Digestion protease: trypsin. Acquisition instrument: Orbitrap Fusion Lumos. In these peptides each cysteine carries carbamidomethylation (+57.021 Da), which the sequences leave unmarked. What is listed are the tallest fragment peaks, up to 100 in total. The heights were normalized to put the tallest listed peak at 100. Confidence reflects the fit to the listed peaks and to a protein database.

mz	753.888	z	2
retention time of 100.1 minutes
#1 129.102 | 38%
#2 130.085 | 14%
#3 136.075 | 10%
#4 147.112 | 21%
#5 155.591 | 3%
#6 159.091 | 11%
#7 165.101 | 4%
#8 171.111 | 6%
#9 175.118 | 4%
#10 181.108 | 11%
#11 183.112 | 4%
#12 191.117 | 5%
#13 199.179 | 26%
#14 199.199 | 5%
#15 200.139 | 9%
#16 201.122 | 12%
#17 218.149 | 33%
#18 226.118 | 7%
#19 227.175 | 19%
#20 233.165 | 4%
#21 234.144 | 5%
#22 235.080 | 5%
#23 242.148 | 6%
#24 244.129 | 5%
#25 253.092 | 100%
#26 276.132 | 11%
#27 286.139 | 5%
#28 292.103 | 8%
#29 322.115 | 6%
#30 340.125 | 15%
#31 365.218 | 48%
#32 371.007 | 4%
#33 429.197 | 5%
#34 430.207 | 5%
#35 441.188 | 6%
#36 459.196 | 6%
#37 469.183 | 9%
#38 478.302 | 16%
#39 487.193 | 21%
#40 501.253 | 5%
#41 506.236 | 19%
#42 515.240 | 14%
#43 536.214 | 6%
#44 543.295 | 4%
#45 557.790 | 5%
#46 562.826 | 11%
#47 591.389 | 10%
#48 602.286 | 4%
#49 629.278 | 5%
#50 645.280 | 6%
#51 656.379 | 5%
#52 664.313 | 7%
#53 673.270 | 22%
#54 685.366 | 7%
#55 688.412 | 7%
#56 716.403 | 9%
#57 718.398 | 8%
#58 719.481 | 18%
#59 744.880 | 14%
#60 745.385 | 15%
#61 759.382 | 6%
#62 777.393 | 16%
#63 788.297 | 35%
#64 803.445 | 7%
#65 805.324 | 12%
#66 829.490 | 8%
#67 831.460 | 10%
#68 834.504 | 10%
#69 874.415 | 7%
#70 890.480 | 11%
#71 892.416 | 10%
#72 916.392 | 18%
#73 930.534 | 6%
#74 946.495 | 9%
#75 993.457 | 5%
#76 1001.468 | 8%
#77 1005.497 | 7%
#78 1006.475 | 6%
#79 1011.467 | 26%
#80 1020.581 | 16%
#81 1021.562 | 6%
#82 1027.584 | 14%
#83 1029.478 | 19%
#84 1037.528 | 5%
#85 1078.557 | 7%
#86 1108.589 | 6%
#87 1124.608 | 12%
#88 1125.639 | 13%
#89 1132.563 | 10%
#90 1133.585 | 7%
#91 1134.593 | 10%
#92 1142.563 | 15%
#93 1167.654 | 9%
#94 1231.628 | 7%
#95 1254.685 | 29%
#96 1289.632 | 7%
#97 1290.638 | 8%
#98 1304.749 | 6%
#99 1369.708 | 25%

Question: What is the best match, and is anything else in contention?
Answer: HDSFWDKLIFAK
Est. probability: 99%

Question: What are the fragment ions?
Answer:
147.112 y1
218.149 y2
365.218 y3
478.302 y4
591.389 y5
719.481 y6
834.504 y7
1020.581 y8
1167.654 y9
1254.685 y10
1369.708 y11
685.366 y11(2+)
253.092 b2
340.125 b3
487.193 b4
673.270 b5
788.297 b6
916.392 b7
1029.478 b8
515.240 b8(2+)
1142.563 b9
1289.632 b10
129.102 y1-H2O
130.085 y1-NH3
200.139 y2-H2O
201.122 y2-NH3
235.080 b2-H2O
322.115 b3-H2O
469.183 b4-H2O
1011.467 b8-H2O
506.236 b8-H2O(2+)
459.196 a4
645.280 a5
744.880 parent-H2O(2+)
199.179 internal LI-CO
227.175 internal LI
244.129 internal DK
430.207 internal WDK
536.214 internal DSFW
543.295 internal WDKL
159.091 imm. W
745.385 parent-H2O(2+) isotope
1290.638 b10 isotope

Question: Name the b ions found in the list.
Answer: b2, b3, b4, b5, b6, b7, b8, b9 and b10.

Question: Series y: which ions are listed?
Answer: y1, y2, y3, y4, y5, y6, y7, y8, y9, y10 and y11.